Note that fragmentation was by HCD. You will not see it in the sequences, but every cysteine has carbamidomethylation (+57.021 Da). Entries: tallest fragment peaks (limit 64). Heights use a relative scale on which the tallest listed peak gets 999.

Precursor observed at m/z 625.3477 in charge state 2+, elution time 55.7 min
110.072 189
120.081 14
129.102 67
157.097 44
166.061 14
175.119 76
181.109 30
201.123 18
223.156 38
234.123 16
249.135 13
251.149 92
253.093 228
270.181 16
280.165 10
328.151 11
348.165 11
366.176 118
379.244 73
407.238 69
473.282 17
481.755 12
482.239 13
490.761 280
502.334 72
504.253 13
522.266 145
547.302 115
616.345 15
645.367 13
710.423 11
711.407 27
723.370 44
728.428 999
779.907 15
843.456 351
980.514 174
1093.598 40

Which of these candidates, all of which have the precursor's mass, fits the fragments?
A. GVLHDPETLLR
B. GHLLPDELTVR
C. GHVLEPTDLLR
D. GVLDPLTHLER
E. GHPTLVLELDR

(A)
The b and y ions that match come to 13 for A, 1 for B, 4 for C, 7 for D and 2 for E.

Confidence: 99%
Peak assignments: 110.07 = Imm-H, 129.10 = a2, 157.10 = b2, 175.12 = y1, 223.16 = LH-CO internal, 251.15 = LH internal, 253.09 = HD internal, 270.18 = b3, 328.15 = PET internal, 366.18 = LHD internal, 379.24 = a4, 407.24 = b4, 481.76 = b9++, 490.76 = y8++, 502.33 = y4, 504.25 = b5-H2O, 522.27 = b5, 547.30 = y9++, 616.35 = p-H2O++, 710.42 = y6-H2O, 711.41 = y6-NH3, 728.43 = y6, 843.46 = y7, 980.51 = y8, 1093.60 = y9